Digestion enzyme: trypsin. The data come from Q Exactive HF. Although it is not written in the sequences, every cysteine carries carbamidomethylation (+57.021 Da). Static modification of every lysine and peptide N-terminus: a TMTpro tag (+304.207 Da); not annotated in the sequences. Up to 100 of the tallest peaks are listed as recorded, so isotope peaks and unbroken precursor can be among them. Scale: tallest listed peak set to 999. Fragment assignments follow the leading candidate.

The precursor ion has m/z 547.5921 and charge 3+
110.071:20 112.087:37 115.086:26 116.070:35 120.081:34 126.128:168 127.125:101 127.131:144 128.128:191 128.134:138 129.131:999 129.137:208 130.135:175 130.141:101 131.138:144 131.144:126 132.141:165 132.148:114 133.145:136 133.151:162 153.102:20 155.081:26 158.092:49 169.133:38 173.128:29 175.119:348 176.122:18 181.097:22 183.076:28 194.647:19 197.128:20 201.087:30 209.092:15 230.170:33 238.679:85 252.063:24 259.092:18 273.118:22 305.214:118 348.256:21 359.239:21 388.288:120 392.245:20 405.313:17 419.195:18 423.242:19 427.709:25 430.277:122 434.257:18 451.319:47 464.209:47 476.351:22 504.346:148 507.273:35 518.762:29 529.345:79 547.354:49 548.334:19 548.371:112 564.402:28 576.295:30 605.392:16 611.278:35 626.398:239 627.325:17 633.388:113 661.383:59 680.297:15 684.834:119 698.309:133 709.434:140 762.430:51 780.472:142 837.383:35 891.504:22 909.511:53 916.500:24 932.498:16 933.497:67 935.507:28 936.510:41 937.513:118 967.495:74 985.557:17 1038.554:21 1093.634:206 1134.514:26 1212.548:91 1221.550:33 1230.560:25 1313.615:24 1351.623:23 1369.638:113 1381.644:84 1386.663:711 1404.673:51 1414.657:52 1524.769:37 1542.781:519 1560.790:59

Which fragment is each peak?
m/z 112.087: R-NH3 immonium
m/z 120.081: F immonium
m/z 126.128: tag reporter
m/z 127.125: tag reporter
m/z 127.131: tag reporter
m/z 128.128: tag reporter
m/z 128.134: tag reporter
m/z 129.131: tag reporter
m/z 129.137: tag reporter
m/z 130.135: tag reporter
m/z 130.141: tag reporter
m/z 131.138: tag reporter
m/z 131.144: tag reporter
m/z 132.141: tag reporter
m/z 132.148: tag reporter
m/z 133.145: tag reporter
m/z 133.151: tag reporter
m/z 158.092: y(1)-NH3+
m/z 175.119: y(1)+
m/z 176.122: y(1)+ isotope
m/z 273.118: y(2)-NH3+
m/z 305.214: cleaved tag
m/z 392.245: b(1)+
m/z 419.195: y(7)-NH3++
m/z 423.242: b(5)-H3PO4++
m/z 427.709: y(7)++
m/z 464.209: y(4)+
m/z 507.273: b(2)+
m/z 518.762: y(9)-H3PO4++
m/z 576.295: b(3)-H3PO4+
m/z 611.278: y(5)+
m/z 627.325: b(9)-H3PO4++
m/z 680.297: y(6)-H2O+
m/z 684.834: b(10)-H3PO4++
m/z 698.309: y(6)+
m/z 837.383: y(7)-NH3+
m/z 967.495: y(8)+
m/z 1351.623: b(9)+

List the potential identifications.
SDS[Phospho]LRSFSSDR, almost certain, 99%

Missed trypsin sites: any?
1 (after R5).